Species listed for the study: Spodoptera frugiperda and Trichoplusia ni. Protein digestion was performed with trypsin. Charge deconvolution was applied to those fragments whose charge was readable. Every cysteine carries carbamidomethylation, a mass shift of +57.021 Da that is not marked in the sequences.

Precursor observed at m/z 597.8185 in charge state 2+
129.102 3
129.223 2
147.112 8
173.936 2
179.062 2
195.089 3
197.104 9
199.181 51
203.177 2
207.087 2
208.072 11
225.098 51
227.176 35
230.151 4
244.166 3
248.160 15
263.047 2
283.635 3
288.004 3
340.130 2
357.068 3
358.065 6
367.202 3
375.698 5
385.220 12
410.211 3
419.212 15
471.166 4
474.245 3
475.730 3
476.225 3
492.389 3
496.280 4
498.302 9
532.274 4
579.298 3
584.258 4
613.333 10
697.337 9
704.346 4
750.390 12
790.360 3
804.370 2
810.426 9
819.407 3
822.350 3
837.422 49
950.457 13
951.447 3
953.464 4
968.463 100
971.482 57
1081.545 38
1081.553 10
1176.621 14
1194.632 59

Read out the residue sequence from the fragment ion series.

The precursor's neutral mass is 1193.622 Da, given m/z 597.8185 and charge 2+.

y series (read from the C-terminus; start 19.018, water plus a proton):
y1 147.112: +128.094 = K
y2 248.160: +101.048 = T
y3 385.220: +137.060 = H
y4 498.302: +113.082 = L/I
y5 613.333: +115.031 = D
y6 750.390: +137.057 = H
y7 837.422: +87.032 = S
y8 968.463: +131.041 = M
y9 1081.545: +113.082 = L/I
Difference between MH+ and the last y ion: 113.08 = L/I

b ladder (N-terminus first), start = proton (1.007):
b2 227.176: +226.169 = perhaps L/I + L/I
b 697.337: +470.161 = a gap, left open
b 810.426: +113.089 = L/I
Beyond the last b ion, up to the whole peptide (MH+, less water): 366.19 = a gap, left open

Result: ILMSHDIHTK, 1193.623 Da (calculated). Note that the steps do not separate L from I.

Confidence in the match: firm, 99%
Explained peaks: {"y1": 147.112, "y2": 248.160, "y3": 385.220, "y4": 498.302, "y5": 613.333, "y6": 750.390, "y6²⁺": 375.698, "y7": 837.422, "y7²⁺": 419.212, "y8": 968.463, "y9": 1081.545, "b2": 227.176, "b6": 697.337, "b7": 810.426, "b8²⁺": 474.245, "y1-H2O": 129.102, "y2-H2O": 230.151, "y7-H2O": 819.407, "y7-H2O²⁺": 410.211, "y8-H2O": 950.457, "y8-NH3": 951.447, "y8-H2O²⁺": 475.730, "y8-NH3²⁺": 476.225, "y9-H2O²⁺": 532.274, "a2": 199.181, "prec": 1194.632, "internal SH-CO": 197.104, "internal SH-H2O": 207.087, "internal SH": 225.098, "internal MSHD": 471.166}